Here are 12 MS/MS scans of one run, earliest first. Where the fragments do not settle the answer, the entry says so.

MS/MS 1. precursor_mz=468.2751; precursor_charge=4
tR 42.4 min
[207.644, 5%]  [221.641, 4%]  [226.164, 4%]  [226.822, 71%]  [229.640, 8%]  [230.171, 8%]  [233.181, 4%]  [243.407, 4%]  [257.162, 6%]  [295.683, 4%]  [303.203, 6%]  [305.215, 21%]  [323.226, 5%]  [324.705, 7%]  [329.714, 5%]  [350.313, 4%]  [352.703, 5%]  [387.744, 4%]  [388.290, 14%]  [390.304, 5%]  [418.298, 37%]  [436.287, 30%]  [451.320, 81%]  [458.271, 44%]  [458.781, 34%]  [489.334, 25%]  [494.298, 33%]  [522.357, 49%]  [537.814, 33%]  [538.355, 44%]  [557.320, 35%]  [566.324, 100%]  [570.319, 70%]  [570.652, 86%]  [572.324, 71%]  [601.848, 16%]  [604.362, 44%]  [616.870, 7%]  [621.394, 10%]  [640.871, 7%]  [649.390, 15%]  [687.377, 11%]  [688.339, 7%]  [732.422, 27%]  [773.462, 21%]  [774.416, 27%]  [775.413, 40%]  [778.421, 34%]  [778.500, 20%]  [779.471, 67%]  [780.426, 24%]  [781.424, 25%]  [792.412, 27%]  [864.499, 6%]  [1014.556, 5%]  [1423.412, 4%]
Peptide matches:
1. [+304.2071]-REIAAAASGAQSK[+304.2071] picked at isotope +2 (moderate)
2. [+304.2071]-REIAAAASGAQ[+0.9840]SK[+304.2071] picked at isotope +1 (very weak)
Deamidation and a 13C precursor both add about 1 Da.
Annotated peaks (best match):
mz,ion
566.324,b9 2+
451.320,y1
538.355,y2
557.320,b9-H2O 2+
458.781,b6 2+
494.298,b7 2+
537.814,b8 2+
305.215,tag ion
601.848,b10 2+
649.390,y3-NH3
324.705,y3-H2O 2+
352.703,y12 4+
295.683,b2 2+
226.164,y1 2+
387.744,b4 2+

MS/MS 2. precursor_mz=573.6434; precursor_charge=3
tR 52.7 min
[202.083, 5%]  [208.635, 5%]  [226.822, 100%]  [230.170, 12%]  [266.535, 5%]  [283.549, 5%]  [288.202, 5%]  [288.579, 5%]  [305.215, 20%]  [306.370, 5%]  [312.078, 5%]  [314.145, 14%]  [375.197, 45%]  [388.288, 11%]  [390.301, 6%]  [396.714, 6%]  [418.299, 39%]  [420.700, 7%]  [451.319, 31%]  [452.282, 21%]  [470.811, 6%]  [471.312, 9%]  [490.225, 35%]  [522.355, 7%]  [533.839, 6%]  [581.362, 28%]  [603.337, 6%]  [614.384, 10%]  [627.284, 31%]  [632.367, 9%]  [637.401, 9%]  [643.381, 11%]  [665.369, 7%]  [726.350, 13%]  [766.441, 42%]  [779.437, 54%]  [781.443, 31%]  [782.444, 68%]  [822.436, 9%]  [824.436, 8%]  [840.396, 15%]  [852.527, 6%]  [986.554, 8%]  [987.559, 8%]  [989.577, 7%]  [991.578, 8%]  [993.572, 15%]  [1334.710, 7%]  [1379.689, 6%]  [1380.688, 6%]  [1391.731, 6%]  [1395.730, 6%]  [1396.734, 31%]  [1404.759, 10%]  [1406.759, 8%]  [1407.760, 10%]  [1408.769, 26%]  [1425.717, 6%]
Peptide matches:
1. [+304.2071]-LYQGINVHN[+0.9840]AER (very strong)
Annotated peaks:
mz,ion
375.197,y3
766.441,b4
418.299,b1
490.225,y4
627.284,y5
581.362,b2
305.215,tag ion
840.396,y7
993.572,b6
314.145,y5 2+
726.350,y6
420.700,y7 2+
390.301,a1

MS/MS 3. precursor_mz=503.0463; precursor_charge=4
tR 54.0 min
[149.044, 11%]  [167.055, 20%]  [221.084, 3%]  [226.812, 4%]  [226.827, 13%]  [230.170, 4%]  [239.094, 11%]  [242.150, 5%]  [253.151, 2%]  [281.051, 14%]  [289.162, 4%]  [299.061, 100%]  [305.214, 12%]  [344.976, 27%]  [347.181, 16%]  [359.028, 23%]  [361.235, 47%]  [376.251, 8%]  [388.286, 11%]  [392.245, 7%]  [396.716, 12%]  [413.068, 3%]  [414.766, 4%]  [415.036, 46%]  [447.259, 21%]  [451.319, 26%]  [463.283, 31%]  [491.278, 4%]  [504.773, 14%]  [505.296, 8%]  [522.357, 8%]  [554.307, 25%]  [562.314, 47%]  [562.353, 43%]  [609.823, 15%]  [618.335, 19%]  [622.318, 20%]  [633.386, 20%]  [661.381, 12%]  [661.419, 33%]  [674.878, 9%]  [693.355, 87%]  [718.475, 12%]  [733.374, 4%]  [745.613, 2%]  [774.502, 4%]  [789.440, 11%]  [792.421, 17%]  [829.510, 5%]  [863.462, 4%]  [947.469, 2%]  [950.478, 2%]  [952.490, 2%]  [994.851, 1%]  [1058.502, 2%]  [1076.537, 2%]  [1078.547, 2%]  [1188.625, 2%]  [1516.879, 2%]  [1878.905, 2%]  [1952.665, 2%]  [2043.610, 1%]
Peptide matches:
1. [+304.2071]-SAVVIQVDGN[+0.9840]NRK[+304.2071] (strong)
Annotated peaks:
mz,ion
361.235,y3 2+
562.353,b3
661.419,b4
463.283,b2
451.319,y1
554.307,y7 2+
447.259,y5 2+
618.335,y8 2+
609.823,y8-NH3 2+
504.773,y6 2+
305.214,tag ion
674.878,y9 2+
392.245,b1
774.502,b5

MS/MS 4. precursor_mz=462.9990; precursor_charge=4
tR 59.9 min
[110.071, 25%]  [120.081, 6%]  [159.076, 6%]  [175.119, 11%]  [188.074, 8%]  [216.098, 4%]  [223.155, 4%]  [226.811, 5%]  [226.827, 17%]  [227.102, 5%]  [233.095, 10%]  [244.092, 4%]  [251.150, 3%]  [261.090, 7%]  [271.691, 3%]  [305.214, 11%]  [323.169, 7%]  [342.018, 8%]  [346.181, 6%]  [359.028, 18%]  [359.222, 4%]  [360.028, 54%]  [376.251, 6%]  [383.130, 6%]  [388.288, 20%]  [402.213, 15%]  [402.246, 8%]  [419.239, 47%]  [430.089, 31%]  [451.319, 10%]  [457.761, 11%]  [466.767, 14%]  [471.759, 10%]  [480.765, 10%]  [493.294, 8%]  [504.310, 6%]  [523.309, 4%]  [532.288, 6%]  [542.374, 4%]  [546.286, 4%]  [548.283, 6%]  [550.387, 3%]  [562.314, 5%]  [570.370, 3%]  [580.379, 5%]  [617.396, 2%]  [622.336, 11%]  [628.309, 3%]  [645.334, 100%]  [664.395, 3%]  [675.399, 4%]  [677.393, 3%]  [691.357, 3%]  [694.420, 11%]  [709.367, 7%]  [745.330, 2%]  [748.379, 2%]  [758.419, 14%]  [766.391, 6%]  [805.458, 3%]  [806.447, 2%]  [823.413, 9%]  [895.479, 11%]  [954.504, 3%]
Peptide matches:
1. MENFK[+304.2071]HLPEPFR (very strong)
Annotated peaks:
mz,ion
645.334,y5
419.239,y3
110.071,imm H
758.419,y6
305.214,tag ion
895.479,y7
175.119,y1
694.420,int NFK[+304.2071]
233.095,a2
323.169,y5 2+
261.090,b2
548.283,y4
120.081,imm F
580.379,int FK[+304.2071]
227.102,int PE
542.374,int K[+304.2071]H-CO
223.155,int HL-CO
244.092,int EN
216.098,int EN-CO
546.286,b6 2+
251.150,int HL
628.309,y5-NH3
954.504,b5
570.370,int K[+304.2071]H
664.395,y8 2+

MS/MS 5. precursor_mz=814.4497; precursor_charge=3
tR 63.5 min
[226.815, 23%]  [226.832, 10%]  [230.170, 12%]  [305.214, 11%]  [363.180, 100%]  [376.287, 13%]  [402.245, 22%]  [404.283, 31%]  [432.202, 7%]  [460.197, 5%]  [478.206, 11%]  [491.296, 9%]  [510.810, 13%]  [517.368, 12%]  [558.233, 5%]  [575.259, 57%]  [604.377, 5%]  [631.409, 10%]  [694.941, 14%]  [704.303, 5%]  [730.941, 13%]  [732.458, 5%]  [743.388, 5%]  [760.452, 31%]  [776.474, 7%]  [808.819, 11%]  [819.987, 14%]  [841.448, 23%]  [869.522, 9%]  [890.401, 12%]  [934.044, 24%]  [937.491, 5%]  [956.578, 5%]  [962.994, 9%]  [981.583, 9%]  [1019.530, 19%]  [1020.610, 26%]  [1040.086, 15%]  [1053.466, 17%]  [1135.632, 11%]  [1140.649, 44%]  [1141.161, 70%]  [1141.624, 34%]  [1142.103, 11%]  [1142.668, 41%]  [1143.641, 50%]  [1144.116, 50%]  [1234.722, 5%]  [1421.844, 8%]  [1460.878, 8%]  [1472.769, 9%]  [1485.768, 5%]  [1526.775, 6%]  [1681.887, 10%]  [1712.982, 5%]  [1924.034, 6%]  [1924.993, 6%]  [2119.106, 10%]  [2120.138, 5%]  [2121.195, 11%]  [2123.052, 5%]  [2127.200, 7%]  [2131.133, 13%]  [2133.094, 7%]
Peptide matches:
1. [+304.2071]-VINEPVK[+304.2071]YSVEPN[+0.9840]GMR (very strong)
Annotated peaks:
mz,ion
363.180,y3
575.259,y5
404.283,b1
760.452,b4
934.044,b11 2+
841.448,y12 2+
1019.530,y15 2+
1053.466,y9
1040.086,b13 2+
694.941,b7 2+
819.987,b9 2+
376.287,a1
517.368,b2
890.401,y8
478.206,y4
305.214,tag ion
631.409,b3
1681.887,y12
962.994,y14 2+
869.522,b10 2+
776.474,b8 2+
732.458,a4
460.197,y4-H2O
956.578,b6
1485.768,y10
704.303,y6
558.233,y5-NH3
743.388,y10 2+

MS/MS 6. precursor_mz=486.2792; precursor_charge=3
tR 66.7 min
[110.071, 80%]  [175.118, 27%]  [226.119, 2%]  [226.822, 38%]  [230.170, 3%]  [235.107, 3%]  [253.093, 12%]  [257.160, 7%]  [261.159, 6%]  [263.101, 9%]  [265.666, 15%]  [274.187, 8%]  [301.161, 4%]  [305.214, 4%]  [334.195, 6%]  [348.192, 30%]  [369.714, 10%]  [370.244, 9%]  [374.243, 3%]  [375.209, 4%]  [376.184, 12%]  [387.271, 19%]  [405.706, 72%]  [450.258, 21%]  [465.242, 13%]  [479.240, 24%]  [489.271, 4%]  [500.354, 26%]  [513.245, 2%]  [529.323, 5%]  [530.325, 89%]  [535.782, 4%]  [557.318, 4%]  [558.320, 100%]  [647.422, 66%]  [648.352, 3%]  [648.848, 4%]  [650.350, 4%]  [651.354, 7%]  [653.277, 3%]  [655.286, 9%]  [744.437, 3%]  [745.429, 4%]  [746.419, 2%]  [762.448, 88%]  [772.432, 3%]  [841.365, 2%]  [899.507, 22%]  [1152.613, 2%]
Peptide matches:
1. [+304.2071]-N[-17.0265]GVHDFILVR (moderate)
Annotated peaks:
mz,ion
558.320,b3
530.325,a3
762.448,y6
110.071,imm H
405.706,b5 2+
647.422,y5
348.192,b4 2+
175.118,y1
500.354,y4
479.240,b6 2+
899.507,y7
450.258,y7 2+
387.271,y3
376.184,int DFI
253.093,int HD
370.244,y3-NH3
263.101,int DF
274.187,y2
257.160,y2-NH3
261.159,int FI
535.782,b7 2+
305.214,tag ion
489.271,int DFIL
745.429,y6-NH3
374.243,int FIL
744.437,y6-H2O
235.107,int DF-CO
513.245,int HDFI

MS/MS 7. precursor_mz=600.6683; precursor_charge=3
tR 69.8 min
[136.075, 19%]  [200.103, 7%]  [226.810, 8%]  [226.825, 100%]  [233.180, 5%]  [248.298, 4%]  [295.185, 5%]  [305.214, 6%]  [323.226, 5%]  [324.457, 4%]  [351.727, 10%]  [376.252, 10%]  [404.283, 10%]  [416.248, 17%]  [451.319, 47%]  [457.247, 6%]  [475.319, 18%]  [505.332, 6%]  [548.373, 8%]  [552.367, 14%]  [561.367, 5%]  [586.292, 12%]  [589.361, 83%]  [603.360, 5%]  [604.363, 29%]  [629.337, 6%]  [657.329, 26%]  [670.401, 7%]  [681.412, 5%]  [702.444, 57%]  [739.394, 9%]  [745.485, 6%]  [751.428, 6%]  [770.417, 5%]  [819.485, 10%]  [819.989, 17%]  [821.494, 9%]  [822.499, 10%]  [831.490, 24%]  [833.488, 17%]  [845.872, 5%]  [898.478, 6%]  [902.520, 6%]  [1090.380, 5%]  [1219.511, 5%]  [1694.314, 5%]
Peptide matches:
1. [+304.2071]-VANLEAQLAEAQT[-18.0106]R (moderate)
Annotated peaks:
mz,ion
589.361,b3
702.444,b4
657.329,y6
831.490,b5
475.319,b2
586.292,y5
404.283,b1
457.247,y4
305.214,tag ion
898.478,y8
902.520,b6
561.367,a3
770.417,y7

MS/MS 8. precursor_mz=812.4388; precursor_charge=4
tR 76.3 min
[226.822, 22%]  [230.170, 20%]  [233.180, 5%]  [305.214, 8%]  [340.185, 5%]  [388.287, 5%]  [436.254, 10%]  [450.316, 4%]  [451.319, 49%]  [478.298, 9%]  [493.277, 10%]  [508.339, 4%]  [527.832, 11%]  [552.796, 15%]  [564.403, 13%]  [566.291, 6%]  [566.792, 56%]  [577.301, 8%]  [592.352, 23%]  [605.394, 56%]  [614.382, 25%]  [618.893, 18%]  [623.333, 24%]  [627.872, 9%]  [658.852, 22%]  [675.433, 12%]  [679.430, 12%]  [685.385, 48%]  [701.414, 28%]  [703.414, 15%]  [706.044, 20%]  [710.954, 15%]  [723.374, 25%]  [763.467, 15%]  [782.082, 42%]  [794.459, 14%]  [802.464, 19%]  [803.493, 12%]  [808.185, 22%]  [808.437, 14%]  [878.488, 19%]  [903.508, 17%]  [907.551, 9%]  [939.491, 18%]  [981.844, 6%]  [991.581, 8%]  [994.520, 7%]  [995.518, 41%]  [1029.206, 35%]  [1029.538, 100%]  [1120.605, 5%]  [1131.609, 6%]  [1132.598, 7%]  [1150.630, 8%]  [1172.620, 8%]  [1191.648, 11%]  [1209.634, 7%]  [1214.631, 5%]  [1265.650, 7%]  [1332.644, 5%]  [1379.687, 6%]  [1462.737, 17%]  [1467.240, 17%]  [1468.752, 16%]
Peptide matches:
1. [+304.2071]-MSK[+304.2071]VEADLNGTPIEVETTSYK[+304.2071] with a sodium ion in place of a proton (+21.982 Da); the site is not settled (strong)
Annotated peaks:
mz,ion
451.319,y1
685.385,b7 2+
701.414,y3
614.382,y2
592.352,b5 2+
808.185,precursor-NH3 4+
802.464,y4
939.491,y14 2+
903.508,y5
808.437,precursor-NH3 4+ iso1
527.832,b4 2+
436.254,b1
478.298,b3 2+
627.872,b6 2+
305.214,tag ion
1172.620,b16 2+
577.301,y7 2+
1214.631,b17-NH3 2+
340.185,int PIE

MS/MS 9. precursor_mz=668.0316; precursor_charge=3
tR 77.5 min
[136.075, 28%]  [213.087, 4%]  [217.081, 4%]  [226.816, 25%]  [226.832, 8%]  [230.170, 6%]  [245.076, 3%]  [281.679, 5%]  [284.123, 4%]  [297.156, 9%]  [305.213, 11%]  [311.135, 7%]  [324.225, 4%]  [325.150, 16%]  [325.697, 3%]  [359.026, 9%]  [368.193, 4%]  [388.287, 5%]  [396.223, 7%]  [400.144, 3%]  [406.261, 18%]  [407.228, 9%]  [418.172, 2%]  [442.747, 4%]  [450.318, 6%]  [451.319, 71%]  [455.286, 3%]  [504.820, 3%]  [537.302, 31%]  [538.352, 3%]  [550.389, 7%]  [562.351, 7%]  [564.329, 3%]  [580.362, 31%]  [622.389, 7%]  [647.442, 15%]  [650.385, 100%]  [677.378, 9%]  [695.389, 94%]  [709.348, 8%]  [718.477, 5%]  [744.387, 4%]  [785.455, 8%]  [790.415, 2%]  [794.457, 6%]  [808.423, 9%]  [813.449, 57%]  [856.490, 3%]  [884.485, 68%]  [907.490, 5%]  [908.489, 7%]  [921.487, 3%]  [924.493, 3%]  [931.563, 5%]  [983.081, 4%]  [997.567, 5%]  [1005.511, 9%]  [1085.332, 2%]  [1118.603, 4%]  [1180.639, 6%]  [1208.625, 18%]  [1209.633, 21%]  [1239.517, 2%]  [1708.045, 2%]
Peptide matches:
1. [+304.2071]-TMLYAIN[-17.0265]GGVDEK[+304.2071] (moderate)
Annotated peaks:
mz,ion
650.385,b3
695.389,y3
451.319,y1
884.485,b5
813.449,b4
537.302,b2
580.362,y2
136.075,imm Y
1209.633,b9 iso1
406.261,b1
1208.625,b9
325.150,int IN[-17.0265]GG
305.213,tag ion
677.378,y3-H2O
1005.511,y7
785.455,a4
622.389,a3
562.351,y2-H2O
311.135,int N[-17.0265]GGV
1180.639,a9
794.457,y4
997.567,b6
281.679,y2-H2O 2+
217.081,int DE-CO
1118.603,y8
856.490,a5
245.076,int DE

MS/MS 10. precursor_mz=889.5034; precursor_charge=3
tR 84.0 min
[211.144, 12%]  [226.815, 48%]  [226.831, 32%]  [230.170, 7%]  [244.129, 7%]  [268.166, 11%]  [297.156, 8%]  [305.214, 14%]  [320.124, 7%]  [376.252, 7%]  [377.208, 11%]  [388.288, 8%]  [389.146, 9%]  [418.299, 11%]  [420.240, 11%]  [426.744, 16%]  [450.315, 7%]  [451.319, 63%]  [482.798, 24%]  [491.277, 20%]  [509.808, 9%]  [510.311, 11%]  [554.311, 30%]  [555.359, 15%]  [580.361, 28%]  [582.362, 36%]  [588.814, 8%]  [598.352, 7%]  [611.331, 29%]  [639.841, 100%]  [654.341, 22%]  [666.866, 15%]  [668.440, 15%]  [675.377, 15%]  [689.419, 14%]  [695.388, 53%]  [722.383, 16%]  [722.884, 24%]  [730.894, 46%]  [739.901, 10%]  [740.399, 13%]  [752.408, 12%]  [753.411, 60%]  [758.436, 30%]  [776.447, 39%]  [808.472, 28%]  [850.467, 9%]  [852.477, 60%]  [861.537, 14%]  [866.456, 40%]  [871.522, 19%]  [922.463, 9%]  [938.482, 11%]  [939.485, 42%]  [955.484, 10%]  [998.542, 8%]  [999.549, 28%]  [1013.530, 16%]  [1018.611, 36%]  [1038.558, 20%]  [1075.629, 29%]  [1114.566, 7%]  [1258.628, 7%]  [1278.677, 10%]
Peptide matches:
1. [+304.2071]-LHIGD[-18.0106]GLDNGVTIGPLIDEK[+304.2071] (weak)
2. [+304.2071]-LHIGDGLD[-18.0106]NGVTIGPLIDEK[+304.2071] (weak)
Positional isomers that this scan does not fully resolve.
Annotated peaks (best match):
mz,ion
639.841,b10 2+
451.319,y1
695.388,y3
730.894,b12-H2O 2+
1018.611,y6
554.311,b8 2+
1075.629,y7
611.331,b9 2+
808.472,y4
580.361,y2
668.440,b3
555.359,b2
305.214,tag ion
740.399,b12 2+ iso1
268.166,int IGP
418.299,b1
510.311,y6 2+ iso1
1278.677,b10
739.901,b12 2+
509.808,y6 2+

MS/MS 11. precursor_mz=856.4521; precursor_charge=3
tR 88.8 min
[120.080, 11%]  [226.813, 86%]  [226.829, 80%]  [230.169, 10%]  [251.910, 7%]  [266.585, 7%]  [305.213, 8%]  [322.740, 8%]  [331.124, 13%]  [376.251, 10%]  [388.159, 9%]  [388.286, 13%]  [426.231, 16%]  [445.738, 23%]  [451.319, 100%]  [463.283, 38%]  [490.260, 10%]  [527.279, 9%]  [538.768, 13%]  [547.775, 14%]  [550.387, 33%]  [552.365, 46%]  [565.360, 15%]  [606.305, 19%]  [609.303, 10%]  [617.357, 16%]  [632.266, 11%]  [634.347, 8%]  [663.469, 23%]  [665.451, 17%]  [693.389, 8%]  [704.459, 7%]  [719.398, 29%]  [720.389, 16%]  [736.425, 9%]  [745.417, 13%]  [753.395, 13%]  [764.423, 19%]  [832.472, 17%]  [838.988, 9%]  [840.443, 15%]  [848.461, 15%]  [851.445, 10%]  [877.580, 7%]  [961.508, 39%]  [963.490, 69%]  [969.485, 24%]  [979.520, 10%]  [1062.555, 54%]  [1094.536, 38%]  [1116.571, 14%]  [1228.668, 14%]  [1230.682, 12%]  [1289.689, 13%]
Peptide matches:
1. [+304.2071]-GTPGFSGADLANLVN[+0.9840]EAALFAAR (strong)
Annotated peaks:
mz,ion
963.490,y9
1062.555,y10
961.508,b8-H2O
463.283,b2
1094.536,b9
764.423,b5
617.357,b4
848.461,y8
1289.689,y12
331.124,int SGAD
120.080,imm F
851.445,b6
979.520,b8
736.425,a5
305.213,tag ion

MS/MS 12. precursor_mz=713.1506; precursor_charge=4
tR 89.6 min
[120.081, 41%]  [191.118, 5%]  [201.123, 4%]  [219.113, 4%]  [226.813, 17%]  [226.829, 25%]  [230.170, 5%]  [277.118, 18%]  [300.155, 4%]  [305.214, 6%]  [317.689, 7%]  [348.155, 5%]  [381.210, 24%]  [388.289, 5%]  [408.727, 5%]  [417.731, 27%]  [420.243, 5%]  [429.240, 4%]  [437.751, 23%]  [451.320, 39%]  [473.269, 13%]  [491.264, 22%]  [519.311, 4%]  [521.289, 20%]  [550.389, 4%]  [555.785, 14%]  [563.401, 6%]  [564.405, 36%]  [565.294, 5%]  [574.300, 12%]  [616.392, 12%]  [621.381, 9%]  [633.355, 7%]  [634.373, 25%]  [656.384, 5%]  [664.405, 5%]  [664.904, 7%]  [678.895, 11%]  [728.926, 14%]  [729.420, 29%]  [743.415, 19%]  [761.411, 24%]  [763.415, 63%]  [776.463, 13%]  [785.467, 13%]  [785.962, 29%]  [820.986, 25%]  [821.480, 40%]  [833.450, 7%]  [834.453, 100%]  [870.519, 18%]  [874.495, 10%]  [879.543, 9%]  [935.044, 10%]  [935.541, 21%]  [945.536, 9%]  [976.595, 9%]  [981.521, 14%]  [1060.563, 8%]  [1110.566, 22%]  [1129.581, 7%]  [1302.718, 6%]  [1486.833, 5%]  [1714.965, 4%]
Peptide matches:
1. [+304.2071]-SELEAFEVALE[-18.0106]NVRPTVEVK[+304.2071] (weak)
2. [+304.2071]-SELEAFEVALENVRPT[-18.0106]VEVK[+304.2071] (very weak)
Positional isomers that this scan does not fully resolve.
Annotated peaks (best match):
mz,ion
834.453,b5
763.415,b4
120.081,imm F
451.320,y1
820.986,y12 2+
634.373,b3
1110.566,b7
935.541,y14 2+ iso1
521.289,b2
277.118,int FE
870.519,y13 2+
981.521,b6
728.926,y10 2+
785.467,y11 2+
776.463,y11-H2O 2+
616.392,y8 2+
935.044,y14 2+
879.543,y5
976.595,y6
664.904,y9-H2O 2+ iso1
305.214,tag ion
664.405,y9-H2O 2+
191.118,int AF-CO
348.155,int EAF
219.113,int AF
201.123,int TV
550.389,y2
300.155,int EVA

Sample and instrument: Enzyme used for proteolysis: trypsin. Instrument: Orbitrap Fusion Lumos.